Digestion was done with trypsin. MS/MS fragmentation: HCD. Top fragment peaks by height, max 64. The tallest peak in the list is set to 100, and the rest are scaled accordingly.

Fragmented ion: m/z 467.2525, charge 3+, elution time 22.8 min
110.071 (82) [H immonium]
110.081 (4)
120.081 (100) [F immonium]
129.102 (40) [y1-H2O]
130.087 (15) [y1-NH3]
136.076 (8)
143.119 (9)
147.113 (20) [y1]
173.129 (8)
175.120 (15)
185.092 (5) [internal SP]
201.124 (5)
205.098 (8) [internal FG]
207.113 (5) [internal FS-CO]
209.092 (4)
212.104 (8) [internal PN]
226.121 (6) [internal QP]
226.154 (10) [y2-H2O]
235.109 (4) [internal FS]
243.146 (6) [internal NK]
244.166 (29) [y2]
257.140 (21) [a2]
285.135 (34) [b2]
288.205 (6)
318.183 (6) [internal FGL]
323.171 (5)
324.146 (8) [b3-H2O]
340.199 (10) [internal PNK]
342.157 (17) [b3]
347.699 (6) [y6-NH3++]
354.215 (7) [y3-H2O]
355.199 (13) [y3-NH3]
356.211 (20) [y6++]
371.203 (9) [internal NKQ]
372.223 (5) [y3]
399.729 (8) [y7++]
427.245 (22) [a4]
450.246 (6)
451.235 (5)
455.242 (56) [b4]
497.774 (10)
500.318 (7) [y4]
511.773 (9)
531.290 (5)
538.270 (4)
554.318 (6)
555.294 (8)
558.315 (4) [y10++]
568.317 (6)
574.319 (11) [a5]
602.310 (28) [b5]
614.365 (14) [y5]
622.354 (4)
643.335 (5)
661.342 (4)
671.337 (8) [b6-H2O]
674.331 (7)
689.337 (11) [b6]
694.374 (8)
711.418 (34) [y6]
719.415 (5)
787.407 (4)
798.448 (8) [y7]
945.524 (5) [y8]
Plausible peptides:
1. HFGLFSPNKQPK	0.99
Mods: none
Formula: C66H98N18O16
Matched intensity: 82%
Order taken from the database: H1-F2